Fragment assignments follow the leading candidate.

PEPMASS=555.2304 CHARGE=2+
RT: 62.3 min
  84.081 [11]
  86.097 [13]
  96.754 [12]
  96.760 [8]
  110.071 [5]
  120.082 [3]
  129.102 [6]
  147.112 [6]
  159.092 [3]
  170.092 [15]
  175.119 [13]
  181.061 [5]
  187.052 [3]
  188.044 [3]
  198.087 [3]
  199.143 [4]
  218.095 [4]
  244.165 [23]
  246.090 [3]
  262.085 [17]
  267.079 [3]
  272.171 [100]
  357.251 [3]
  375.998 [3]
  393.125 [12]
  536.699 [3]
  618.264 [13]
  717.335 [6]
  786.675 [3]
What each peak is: y_1 +R 175.119 | y_2 +P 272.171 | y_5 +AC(+57.02)D 618.264 | y_6 +V 717.335 | b_2 +NM 246.090 | b_3 +M(+15.99) 393.125 | a_2 218.095
Proposed sequence: NMM(+15.99)VAC(+57.02)DPR [medium, 65%]; else NM(+15.99)MVAC(+57.02)DPR [very low, 30%]
The fragments leave the site open.

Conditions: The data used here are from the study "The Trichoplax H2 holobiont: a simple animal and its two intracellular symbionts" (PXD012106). The sample under study is from Trichoplax sp. H2. Sample conditions: material: whole animals. Digestion: trypsin. Acquisition details: instrument Q Exactive, fragmentation HCD.